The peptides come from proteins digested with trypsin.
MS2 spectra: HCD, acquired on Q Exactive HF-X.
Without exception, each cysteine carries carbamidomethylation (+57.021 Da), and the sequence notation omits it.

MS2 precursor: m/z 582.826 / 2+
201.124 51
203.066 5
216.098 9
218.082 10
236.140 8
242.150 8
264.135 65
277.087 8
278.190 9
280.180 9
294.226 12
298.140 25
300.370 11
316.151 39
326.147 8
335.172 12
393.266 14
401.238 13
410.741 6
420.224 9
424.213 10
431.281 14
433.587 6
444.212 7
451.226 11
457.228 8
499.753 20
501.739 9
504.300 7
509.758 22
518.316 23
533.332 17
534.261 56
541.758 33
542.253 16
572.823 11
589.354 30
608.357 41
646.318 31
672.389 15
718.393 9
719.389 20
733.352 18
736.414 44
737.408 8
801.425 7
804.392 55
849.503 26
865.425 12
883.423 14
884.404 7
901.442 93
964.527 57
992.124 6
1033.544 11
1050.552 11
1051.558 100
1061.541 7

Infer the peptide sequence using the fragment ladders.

The uncharged mass of the precursor at m/z 582.826 (2+) is 1163.637 Da.

Start at 19.018 (water plus a proton) and follow the y series from the C-terminus:
y? 280.180: +261.162 = unidentified residues
y? 393.266: +113.086 = L/I
y? 608.357: +215.091 = maybe N + T, or Q + S; order not shown
y? 736.414: +128.057 = Q
y? 849.503: +113.089 = L/I
y? 964.527: +115.024 = D
y? 1051.558: +87.031 = S
Step from the final y ion to the whole peptide (MH+): 113.09 = L/I

b series, N-terminal end first, starting from the mass of a proton (1.007):
b2 201.124: +200.117 = maybe L/I + S, or T + V; order not shown
b3 316.151: +115.027 = D

Reading, N- to C-terminus: LSDLQ[215.091]L[261.162] (unresolved stretches are given as masses). Each L may be isoleucine.

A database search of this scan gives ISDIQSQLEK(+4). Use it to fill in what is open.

215.091 = SQ (calculated 215.091)
261.162 = EK(+4) (calculated 261.163)
Calculated mass 1163.634 Da; observed 1163.637 Da.

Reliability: almost certain
What each peak is: b2 (201.124); y2 (280.180); b3-H2O (298.140); b3 (316.151); y3 (393.266); int(SDIQ) (444.212); y4-NH3 (504.300); y5 (608.357); y6-NH3 (719.389); y6 (736.414); y7 (849.503); y8 (964.527); y9-H2O (1033.544); y9 (1051.558)